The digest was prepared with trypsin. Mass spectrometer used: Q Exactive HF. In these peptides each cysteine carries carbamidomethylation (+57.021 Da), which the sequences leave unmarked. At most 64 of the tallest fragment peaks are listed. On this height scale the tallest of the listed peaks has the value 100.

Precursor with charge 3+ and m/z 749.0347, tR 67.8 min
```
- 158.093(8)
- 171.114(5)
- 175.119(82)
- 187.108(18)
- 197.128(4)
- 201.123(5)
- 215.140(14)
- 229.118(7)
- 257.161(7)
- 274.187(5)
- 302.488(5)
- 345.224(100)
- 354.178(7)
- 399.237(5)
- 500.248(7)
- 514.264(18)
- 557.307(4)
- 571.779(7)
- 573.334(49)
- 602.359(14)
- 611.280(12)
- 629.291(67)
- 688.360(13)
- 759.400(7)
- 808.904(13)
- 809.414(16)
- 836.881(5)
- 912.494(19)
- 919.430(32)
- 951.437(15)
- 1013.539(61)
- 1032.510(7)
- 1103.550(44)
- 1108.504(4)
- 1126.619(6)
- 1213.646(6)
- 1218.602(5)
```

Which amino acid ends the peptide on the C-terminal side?
Arginine [R].

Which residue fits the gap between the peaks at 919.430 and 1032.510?
Peak-to-peak difference 113.080; matches leucine or isoleucine (L/I), residue mass 113.084.

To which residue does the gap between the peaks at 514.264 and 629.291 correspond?
The spacing comes out at 115.027. That corresponds to aspartate (D), residue mass 115.027.

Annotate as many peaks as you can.
y1 +R at 175.119 | y2 +V at 274.187 | y3 +A at 345.224 | y5 +LD at 573.334 | y6 +D at 688.360 | y7 +A at 759.400 | y8 +C at 919.430 | y9 +L at 1032.510 | y10 +A at 1103.550 | y14(2+) at 808.904 | b3 +ELR at 399.237 | b4 +D at 514.264 | b5 +D at 629.291 | b9(2+) at 571.779 | b14(2+) at 836.881 | y1-NH3 at 158.093 | y2-NH3 at 257.161 | b5-H2O at 611.280 | a2 at 215.140 | ID-CO internal at 201.123 | ID internal at 229.118 | LRDD internal at 500.248

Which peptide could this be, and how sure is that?
ELRDDERIDALCADLDAVR (confidence 99%)
Likely co-fragmented peptide: IGNSITYFGTAVVR [z=2] - b2 at 171.114 | y6 at 602.359 | y8 at 912.494 | y9 at 1013.539 | y10 at 1126.619